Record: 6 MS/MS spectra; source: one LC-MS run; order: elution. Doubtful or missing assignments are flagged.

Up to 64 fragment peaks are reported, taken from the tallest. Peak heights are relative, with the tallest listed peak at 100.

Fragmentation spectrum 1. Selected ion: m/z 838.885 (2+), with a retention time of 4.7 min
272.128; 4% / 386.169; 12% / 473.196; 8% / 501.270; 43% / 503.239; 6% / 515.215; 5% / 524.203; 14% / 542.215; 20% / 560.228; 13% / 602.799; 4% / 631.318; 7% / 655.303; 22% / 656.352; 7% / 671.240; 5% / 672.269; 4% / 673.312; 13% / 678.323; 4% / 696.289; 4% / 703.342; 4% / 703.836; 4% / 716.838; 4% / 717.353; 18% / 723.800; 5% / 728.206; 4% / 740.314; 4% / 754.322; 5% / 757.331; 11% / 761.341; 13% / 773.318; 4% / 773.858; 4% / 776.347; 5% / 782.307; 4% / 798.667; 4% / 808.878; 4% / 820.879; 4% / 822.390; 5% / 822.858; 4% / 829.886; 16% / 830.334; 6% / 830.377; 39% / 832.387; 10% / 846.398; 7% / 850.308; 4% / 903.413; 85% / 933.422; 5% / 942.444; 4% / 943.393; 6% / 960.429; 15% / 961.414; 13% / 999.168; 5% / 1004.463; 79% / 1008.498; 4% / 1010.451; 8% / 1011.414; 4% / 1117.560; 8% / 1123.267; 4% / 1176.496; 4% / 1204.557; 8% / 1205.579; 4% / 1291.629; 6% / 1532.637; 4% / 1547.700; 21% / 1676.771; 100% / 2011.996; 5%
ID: [Carbamidomethyl]-VDNSSLTGESEPQTR (0.70)
Interpreted peaks:
272.128; 4% = b2 / 386.169; 12% = b3 / 473.196; 8% = b4 / 501.270; 43% = y4 / 503.239; 6% = unassigned / 515.215; 5% = unassigned / 524.203; 14% = unassigned / 542.215; 20% = b5-H2O / 560.228; 13% = b5 / 602.799; 4% = y11 2+ / 631.318; 7% = unassigned / 655.303; 22% = b6-H2O / 656.352; 7% = unassigned / 671.240; 5% = unassigned / 672.269; 4% = unassigned / 673.312; 13% = b6 / 678.323; 4% = unassigned / 696.289; 4% = unassigned / 703.342; 4% = y13 2+ / 703.836; 4% = unassigned / 716.838; 4% = unassigned / 717.353; 18% = y6 / 723.800; 5% = unassigned / 728.206; 4% = unassigned / 740.314; 4% = unassigned / 754.322; 5% = unassigned / 757.331; 11% = b7-NH3 / 761.341; 13% = unassigned / 773.318; 4% = unassigned / 773.858; 4% = unassigned / 776.347; 5% = unassigned / 782.307; 4% = unassigned / 798.667; 4% = unassigned / 808.878; 4% = unassigned / 820.879; 4% = unassigned / 822.390; 5% = unassigned / 822.858; 4% = unassigned / 829.886; 16% = precursor-H2O 2+ / 830.334; 6% = unassigned / 830.377; 39% = precursor-NH3 2+ / 832.387; 10% = unassigned / 846.398; 7% = y7 / 850.308; 4% = unassigned / 903.413; 85% = y8 / 933.422; 5% = unassigned / 942.444; 4% = unassigned / 943.393; 6% = b9-NH3 / 960.429; 15% = b9 / 961.414; 13% = unassigned / 999.168; 5% = unassigned / 1004.463; 79% = y9 / 1008.498; 4% = unassigned / 1010.451; 8% = unassigned / 1011.414; 4% = unassigned / 1117.560; 8% = y10 / 1123.267; 4% = unassigned / 1176.496; 4% = b11 / 1204.557; 8% = y11 / 1205.579; 4% = unassigned / 1291.629; 6% = y12 / 1532.637; 4% = unassigned / 1547.700; 21% = unassigned / 1676.771; 100% = precursor / 2011.996; 5% = unassigned

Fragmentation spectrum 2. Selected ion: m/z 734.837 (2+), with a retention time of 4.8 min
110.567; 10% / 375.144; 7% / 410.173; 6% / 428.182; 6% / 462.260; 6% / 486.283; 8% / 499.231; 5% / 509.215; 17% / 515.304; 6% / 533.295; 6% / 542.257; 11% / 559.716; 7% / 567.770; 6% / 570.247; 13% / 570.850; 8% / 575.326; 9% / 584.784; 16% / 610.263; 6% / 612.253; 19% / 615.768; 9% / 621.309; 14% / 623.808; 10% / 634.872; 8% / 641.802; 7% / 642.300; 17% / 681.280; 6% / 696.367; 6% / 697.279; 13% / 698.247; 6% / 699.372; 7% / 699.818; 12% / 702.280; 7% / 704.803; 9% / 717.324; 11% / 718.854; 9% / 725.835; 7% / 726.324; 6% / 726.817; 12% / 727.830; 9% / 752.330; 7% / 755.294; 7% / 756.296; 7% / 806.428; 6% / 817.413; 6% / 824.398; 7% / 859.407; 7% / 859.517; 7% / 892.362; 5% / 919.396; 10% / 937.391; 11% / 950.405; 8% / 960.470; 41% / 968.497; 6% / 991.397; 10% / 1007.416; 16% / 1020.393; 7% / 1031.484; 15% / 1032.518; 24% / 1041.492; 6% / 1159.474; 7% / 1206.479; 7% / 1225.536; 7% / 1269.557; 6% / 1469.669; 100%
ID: ANN[Deamidated]HATYYAESVK (0.80) or AN[Deamidated]NHATYYAESVK (0.20)
Positional isomers that this scan does not fully resolve.
From protein: Immunoglobulin heavy variable 6-6 (Ighv6-6, A0A075B5T3)
Interpreted peaks (best match):
110.567; 10% = unassigned / 375.144; 7% = unassigned / 410.173; 6% = int. TYY-H2O / 428.182; 6% = int. TYY / 462.260; 6% = y4 / 486.283; 8% = unassigned / 499.231; 5% = unassigned / 509.215; 17% = b5 / 515.304; 6% = unassigned / 533.295; 6% = y5 / 542.257; 11% = unassigned / 559.716; 7% = unassigned / 567.770; 6% = unassigned / 570.247; 13% = unassigned / 570.850; 8% = unassigned / 575.326; 9% = unassigned / 584.784; 16% = y10 2+ / 610.263; 6% = b6 / 612.253; 19% = b11 2+ / 615.768; 9% = unassigned / 621.309; 14% = unassigned / 623.808; 10% = unassigned / 634.872; 8% = unassigned / 641.802; 7% = unassigned / 642.300; 17% = y11 2+ / 681.280; 6% = unassigned / 696.367; 6% = y6 / 697.279; 13% = unassigned / 698.247; 6% = unassigned / 699.372; 7% = unassigned / 699.818; 12% = unassigned / 702.280; 7% = unassigned / 704.803; 9% = unassigned / 717.324; 11% = unassigned / 718.854; 9% = unassigned / 725.835; 7% = precursor-H2O 2+ / 726.324; 6% = precursor-NH3 2+ / 726.817; 12% = unassigned / 727.830; 9% = unassigned / 752.330; 7% = unassigned / 755.294; 7% = unassigned / 756.296; 7% = b7-NH3 / 806.428; 6% = unassigned / 817.413; 6% = unassigned / 824.398; 7% = unassigned / 859.407; 7% = y7 / 859.517; 7% = unassigned / 892.362; 5% = unassigned / 919.396; 10% = unassigned / 937.391; 11% = unassigned / 950.405; 8% = unassigned / 960.470; 41% = y8 / 968.497; 6% = unassigned / 991.397; 10% = unassigned / 1007.416; 16% = b9 / 1020.393; 7% = unassigned / 1031.484; 15% = y9 / 1032.518; 24% = unassigned / 1041.492; 6% = unassigned / 1159.474; 7% = unassigned / 1206.479; 7% = b11-NH3 / 1225.536; 7% = unassigned / 1269.557; 6% = unassigned / 1469.669; 100% = unassigned

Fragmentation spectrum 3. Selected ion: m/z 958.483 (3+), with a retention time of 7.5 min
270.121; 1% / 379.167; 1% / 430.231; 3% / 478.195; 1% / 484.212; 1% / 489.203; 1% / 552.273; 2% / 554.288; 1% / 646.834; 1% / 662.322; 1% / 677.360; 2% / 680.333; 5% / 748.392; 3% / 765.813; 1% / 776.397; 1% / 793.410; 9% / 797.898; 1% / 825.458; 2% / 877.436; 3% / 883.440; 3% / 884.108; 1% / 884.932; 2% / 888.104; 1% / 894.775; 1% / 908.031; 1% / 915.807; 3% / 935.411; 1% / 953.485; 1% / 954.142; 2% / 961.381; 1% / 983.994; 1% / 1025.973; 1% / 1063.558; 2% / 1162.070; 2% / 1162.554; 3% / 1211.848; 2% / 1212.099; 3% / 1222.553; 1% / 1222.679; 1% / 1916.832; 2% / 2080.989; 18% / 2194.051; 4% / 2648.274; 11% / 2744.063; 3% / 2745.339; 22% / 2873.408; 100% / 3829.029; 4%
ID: [Carbamidomethyl]-APPQTQLPSGASSGTGSASATHGGAPLPGTR (0.35)
Interpreted peaks:
270.121; 1% = unassigned / 379.167; 1% = unassigned / 430.231; 3% = y4 / 478.195; 1% = unassigned / 484.212; 1% = unassigned / 489.203; 1% = unassigned / 552.273; 2% = b5 / 554.288; 1% = unassigned / 646.834; 1% = y14 2+ / 662.322; 1% = b6-H2O / 677.360; 2% = unassigned / 680.333; 5% = b6 / 748.392; 3% = unassigned / 765.813; 1% = unassigned / 776.397; 1% = b7-NH3 / 793.410; 9% = b7 / 797.898; 1% = y18 2+ / 825.458; 2% = y9 / 877.436; 3% = unassigned / 883.440; 3% = y29 3+ / 884.108; 1% = unassigned / 884.932; 2% = y20 2+ / 888.104; 1% = unassigned / 894.775; 1% = unassigned / 908.031; 1% = unassigned / 915.807; 3% = unassigned / 935.411; 1% = unassigned / 953.485; 1% = unassigned / 954.142; 2% = unassigned / 961.381; 1% = unassigned / 983.994; 1% = unassigned / 1025.973; 1% = unassigned / 1063.558; 2% = y11 / 1162.070; 2% = unassigned / 1162.554; 3% = unassigned / 1211.848; 2% = unassigned / 1212.099; 3% = y27 2+ / 1222.553; 1% = unassigned / 1222.679; 1% = unassigned / 1916.832; 2% = unassigned / 2080.989; 18% = y24 / 2194.051; 4% = y25 / 2648.274; 11% = y29 / 2744.063; 3% = unassigned / 2745.339; 22% = y30 / 2873.408; 100% = precursor / 3829.029; 4% = unassigned

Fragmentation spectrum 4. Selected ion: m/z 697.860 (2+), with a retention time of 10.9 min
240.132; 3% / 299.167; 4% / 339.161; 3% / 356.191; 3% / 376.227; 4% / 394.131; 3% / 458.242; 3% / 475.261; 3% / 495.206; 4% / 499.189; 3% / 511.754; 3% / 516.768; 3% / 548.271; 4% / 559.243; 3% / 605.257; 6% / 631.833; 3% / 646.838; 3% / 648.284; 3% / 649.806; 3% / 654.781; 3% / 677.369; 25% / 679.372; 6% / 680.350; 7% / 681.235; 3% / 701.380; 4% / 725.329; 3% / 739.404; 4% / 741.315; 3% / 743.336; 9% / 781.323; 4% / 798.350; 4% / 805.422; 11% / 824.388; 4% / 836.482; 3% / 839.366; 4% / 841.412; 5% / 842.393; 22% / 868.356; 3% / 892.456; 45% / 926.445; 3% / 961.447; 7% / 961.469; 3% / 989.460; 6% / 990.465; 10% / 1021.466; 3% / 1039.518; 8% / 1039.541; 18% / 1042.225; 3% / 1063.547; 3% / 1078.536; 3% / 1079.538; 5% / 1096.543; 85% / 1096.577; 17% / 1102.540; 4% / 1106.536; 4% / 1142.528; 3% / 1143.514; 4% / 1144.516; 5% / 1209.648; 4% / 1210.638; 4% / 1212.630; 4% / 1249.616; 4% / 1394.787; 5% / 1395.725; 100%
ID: NAIGFSQGGQFLR (0.99)
Formula: C62H95N19O18
From protein: Palmitoyl-protein thioesterase 1 (Ppt1, O88531)
Peptide ends: one end was not made by the enzyme
Interpreted peaks:
240.132; 3% = unassigned / 299.167; 4% = b3 / 339.161; 3% = b4-NH3 / 356.191; 3% = b4 / 376.227; 4% = unassigned / 394.131; 3% = unassigned / 458.242; 3% = unassigned / 475.261; 3% = unassigned / 495.206; 4% = unassigned / 499.189; 3% = unassigned / 511.754; 3% = y9-NH3 2+ / 516.768; 3% = unassigned / 548.271; 4% = unassigned / 559.243; 3% = unassigned / 605.257; 6% = unassigned / 631.833; 3% = y12-H2O 2+ / 646.838; 3% = unassigned / 648.284; 3% = unassigned / 649.806; 3% = unassigned / 654.781; 3% = unassigned / 677.369; 25% = y6 / 679.372; 6% = unassigned / 680.350; 7% = unassigned / 681.235; 3% = unassigned / 701.380; 4% = unassigned / 725.329; 3% = unassigned / 739.404; 4% = unassigned / 741.315; 3% = unassigned / 743.336; 9% = unassigned / 781.323; 4% = unassigned / 798.350; 4% = unassigned / 805.422; 11% = y7 / 824.388; 4% = unassigned / 836.482; 3% = unassigned / 839.366; 4% = unassigned / 841.412; 5% = unassigned / 842.393; 22% = unassigned / 868.356; 3% = unassigned / 892.456; 45% = y8 / 926.445; 3% = unassigned / 961.447; 7% = unassigned / 961.469; 3% = unassigned / 989.460; 6% = unassigned / 990.465; 10% = unassigned / 1021.466; 3% = unassigned / 1039.518; 8% = unassigned / 1039.541; 18% = y9 / 1042.225; 3% = unassigned / 1063.547; 3% = unassigned / 1078.536; 3% = y10-H2O / 1079.538; 5% = y10-NH3 / 1096.543; 85% = y10 / 1096.577; 17% = unassigned / 1102.540; 4% = unassigned / 1106.536; 4% = unassigned / 1142.528; 3% = unassigned / 1143.514; 4% = unassigned / 1144.516; 5% = unassigned / 1209.648; 4% = y11 / 1210.638; 4% = unassigned / 1212.630; 4% = unassigned / 1249.616; 4% = unassigned / 1394.787; 5% = unassigned / 1395.725; 100% = unassigned

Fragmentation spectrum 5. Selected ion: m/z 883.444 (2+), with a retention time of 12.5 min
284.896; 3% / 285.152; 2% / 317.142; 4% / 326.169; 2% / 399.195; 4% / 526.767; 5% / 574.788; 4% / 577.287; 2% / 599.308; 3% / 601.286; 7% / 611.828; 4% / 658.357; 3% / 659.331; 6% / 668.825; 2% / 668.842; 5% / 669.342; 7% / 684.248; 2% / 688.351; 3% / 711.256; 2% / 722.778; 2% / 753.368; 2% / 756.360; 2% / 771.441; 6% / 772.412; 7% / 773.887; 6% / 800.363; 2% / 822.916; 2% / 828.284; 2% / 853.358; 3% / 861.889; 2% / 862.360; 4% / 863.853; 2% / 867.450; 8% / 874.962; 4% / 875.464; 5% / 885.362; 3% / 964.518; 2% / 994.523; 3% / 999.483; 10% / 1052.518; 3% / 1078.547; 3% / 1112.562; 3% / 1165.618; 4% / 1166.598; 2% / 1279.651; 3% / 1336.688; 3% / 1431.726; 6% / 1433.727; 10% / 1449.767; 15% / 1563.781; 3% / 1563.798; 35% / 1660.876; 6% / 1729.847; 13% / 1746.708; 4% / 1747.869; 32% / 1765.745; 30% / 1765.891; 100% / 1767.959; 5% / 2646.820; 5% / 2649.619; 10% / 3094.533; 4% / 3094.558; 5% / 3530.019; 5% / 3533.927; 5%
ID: QRPGQGLEWIGNINPS (0.70)
Interpreted peaks:
284.896; 3% = unassigned / 285.152; 2% = unassigned / 317.142; 4% = y3 / 326.169; 2% = unassigned / 399.195; 4% = unassigned / 526.767; 5% = b9 2+ / 574.788; 4% = b10-NH3 2+ / 577.287; 2% = unassigned / 599.308; 3% = unassigned / 601.286; 7% = y6 / 611.828; 4% = b11 2+ / 658.357; 3% = unassigned / 659.331; 6% = unassigned / 668.825; 2% = unassigned / 668.842; 5% = b12 2+ / 669.342; 7% = b12 2+ M+1 / 684.248; 2% = unassigned / 688.351; 3% = unassigned / 711.256; 2% = unassigned / 722.778; 2% = unassigned / 753.368; 2% = unassigned / 756.360; 2% = unassigned / 771.441; 6% = unassigned / 772.412; 7% = unassigned / 773.887; 6% = b14-NH3 2+ / 800.363; 2% = unassigned / 822.916; 2% = unassigned / 828.284; 2% = unassigned / 853.358; 3% = unassigned / 861.889; 2% = unassigned / 862.360; 4% = unassigned / 863.853; 2% = unassigned / 867.450; 8% = unassigned / 874.962; 4% = unassigned / 875.464; 5% = unassigned / 885.362; 3% = unassigned / 964.518; 2% = unassigned / 994.523; 3% = unassigned / 999.483; 10% = unassigned / 1052.518; 3% = b9 / 1078.547; 3% = unassigned / 1112.562; 3% = unassigned / 1165.618; 4% = b10 / 1166.598; 2% = unassigned / 1279.651; 3% = unassigned / 1336.688; 3% = b12 / 1431.726; 6% = b13-H2O / 1433.727; 10% = unassigned / 1449.767; 15% = b13 / 1563.781; 3% = unassigned / 1563.798; 35% = b14 / 1660.876; 6% = b15 / 1729.847; 13% = unassigned / 1746.708; 4% = unassigned / 1747.869; 32% = unassigned / 1765.745; 30% = unassigned / 1765.891; 100% = precursor / 1767.959; 5% = unassigned / 2646.820; 5% = unassigned / 2649.619; 10% = unassigned / 3094.533; 4% = unassigned / 3094.558; 5% = unassigned / 3530.019; 5% = unassigned / 3533.927; 5% = unassigned

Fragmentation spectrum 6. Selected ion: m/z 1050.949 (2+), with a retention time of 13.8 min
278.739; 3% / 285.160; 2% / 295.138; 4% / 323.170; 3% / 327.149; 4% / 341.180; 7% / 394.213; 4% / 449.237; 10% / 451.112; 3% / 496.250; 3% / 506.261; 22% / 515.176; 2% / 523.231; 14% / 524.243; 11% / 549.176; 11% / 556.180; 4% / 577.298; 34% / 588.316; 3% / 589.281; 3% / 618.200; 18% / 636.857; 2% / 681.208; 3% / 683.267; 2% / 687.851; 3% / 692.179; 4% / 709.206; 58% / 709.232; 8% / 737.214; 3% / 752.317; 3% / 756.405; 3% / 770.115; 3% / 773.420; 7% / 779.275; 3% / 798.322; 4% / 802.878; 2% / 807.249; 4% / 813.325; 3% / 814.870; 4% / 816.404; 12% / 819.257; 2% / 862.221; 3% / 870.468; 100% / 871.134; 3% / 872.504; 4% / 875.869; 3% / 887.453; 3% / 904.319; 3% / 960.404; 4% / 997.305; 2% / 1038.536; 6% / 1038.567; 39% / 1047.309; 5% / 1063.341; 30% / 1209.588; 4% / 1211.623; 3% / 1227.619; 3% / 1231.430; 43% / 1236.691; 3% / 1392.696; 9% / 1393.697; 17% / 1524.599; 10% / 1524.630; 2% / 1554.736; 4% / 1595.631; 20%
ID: C[Carbamidomethyl]C[Carbamidomethyl]VEC[Carbamidomethyl]PPC[Carbamidomethyl]PAPPVAGPSVF (0.90)
Formula: C90H137N23O27S4
From protein: IgG2 (IGHG2, A0A4E9G461)
Peptide ends: one end was not made by the enzyme
Interpreted peaks:
278.739; 3% = unassigned / 285.160; 2% = unassigned / 295.138; 4% = unassigned / 323.170; 3% = unassigned / 327.149; 4% = unassigned / 341.180; 7% = int. GPSV / 394.213; 4% = unassigned / 449.237; 10% = y4 / 451.112; 3% = unassigned / 496.250; 3% = unassigned / 506.261; 22% = y5 / 515.176; 2% = unassigned / 523.231; 14% = int. PPC[Carbamidomethyl]PA / 524.243; 11% = unassigned / 549.176; 11% = b4 / 556.180; 4% = unassigned / 577.298; 34% = y6 / 588.316; 3% = unassigned / 589.281; 3% = unassigned / 618.200; 18% = unassigned / 636.857; 2% = unassigned / 681.208; 3% = a5 / 683.267; 2% = unassigned / 687.851; 3% = unassigned / 692.179; 4% = unassigned / 709.206; 58% = b5 / 709.232; 8% = unassigned / 737.214; 3% = unassigned / 752.317; 3% = unassigned / 756.405; 3% = unassigned / 770.115; 3% = unassigned / 773.420; 7% = y8 / 779.275; 3% = unassigned / 798.322; 4% = unassigned / 802.878; 2% = unassigned / 807.249; 4% = unassigned / 813.325; 3% = unassigned / 814.870; 4% = unassigned / 816.404; 12% = unassigned / 819.257; 2% = unassigned / 862.221; 3% = unassigned / 870.468; 100% = y9 / 871.134; 3% = unassigned / 872.504; 4% = unassigned / 875.869; 3% = unassigned / 887.453; 3% = unassigned / 904.319; 3% = unassigned / 960.404; 4% = unassigned / 997.305; 2% = unassigned / 1038.536; 6% = unassigned / 1038.567; 39% = y11 / 1047.309; 5% = unassigned / 1063.341; 30% = b8 / 1209.588; 4% = unassigned / 1211.623; 3% = unassigned / 1227.619; 3% = unassigned / 1231.430; 43% = b10 / 1236.691; 3% = unassigned / 1392.696; 9% = y14 / 1393.697; 17% = unassigned / 1524.599; 10% = b13 / 1524.630; 2% = unassigned / 1554.736; 4% = unassigned / 1595.631; 20% = b14

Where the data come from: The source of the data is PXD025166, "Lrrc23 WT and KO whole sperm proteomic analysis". Sample: Mus musculus. Sample details: material: sperm; genotype: Lrrc23 knockout; extract: urea lysate, trypsin digest. Proteolysis: trypsin. Source instrument: timsTOF Pro.